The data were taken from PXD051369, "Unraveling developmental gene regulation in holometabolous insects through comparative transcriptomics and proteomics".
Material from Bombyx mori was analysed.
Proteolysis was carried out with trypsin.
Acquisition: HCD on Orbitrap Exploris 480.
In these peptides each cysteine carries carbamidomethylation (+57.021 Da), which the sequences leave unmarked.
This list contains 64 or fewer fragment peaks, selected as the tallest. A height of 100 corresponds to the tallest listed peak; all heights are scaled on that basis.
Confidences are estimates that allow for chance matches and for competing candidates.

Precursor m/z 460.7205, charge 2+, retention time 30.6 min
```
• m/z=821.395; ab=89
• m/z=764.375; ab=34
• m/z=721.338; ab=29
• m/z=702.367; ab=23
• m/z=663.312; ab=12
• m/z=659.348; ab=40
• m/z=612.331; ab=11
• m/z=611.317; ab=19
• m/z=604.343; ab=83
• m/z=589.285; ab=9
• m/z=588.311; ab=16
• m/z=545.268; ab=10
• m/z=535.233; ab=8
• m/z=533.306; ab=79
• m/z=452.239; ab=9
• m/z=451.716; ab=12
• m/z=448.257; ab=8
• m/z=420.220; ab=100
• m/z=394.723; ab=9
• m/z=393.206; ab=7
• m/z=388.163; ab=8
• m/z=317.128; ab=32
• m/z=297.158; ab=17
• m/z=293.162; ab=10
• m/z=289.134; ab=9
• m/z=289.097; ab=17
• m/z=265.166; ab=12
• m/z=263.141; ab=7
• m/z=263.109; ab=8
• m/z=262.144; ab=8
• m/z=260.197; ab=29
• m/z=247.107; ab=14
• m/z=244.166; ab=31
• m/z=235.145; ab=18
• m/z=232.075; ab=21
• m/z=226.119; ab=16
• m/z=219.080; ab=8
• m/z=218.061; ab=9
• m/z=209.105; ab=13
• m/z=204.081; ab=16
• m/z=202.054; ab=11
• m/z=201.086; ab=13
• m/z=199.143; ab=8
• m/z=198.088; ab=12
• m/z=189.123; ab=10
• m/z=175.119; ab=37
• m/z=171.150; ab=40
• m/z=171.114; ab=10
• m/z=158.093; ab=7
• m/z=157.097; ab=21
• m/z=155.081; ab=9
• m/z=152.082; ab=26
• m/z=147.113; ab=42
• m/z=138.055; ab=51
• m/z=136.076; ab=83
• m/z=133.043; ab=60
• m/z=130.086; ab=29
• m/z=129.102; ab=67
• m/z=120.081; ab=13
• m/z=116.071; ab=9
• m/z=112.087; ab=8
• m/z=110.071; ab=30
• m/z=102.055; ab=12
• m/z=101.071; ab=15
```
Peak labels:
* 147.113 = y1 +K
* 244.166 = y2 +P
* 589.285 = y5 +DET
* 702.367 = y6 +L
* 219.080 = b2 +AM[+15.9949]
* 129.102 = y1-H2O
* 130.086 = y1-NH3
* 155.081 = b2-CH4SO
* 451.716 = precursor-H2O++
* 102.055 = imm E
Ranked matches:
- AM[+15.9949]LDETPK, probable, 90%
Chemical formula: C38H65N9O15S | Intensity explained: 16% | Cleavages seen: 4 of 7 | Source protein: Short-chain dehydrogenase/reductase (BmSDR1, D4Q9I1) | Residues the ladder does not order: A1-M2, D4-T6
Another precursor seems to contribute: VGCAIGTSR, charge 2, m/z 460.74; its peaks: b2 157.097, y1 175.119, b3 317.128, b4 388.163, y4 420.220, y5 533.306, y6 604.343, y7 764.375, y8 821.395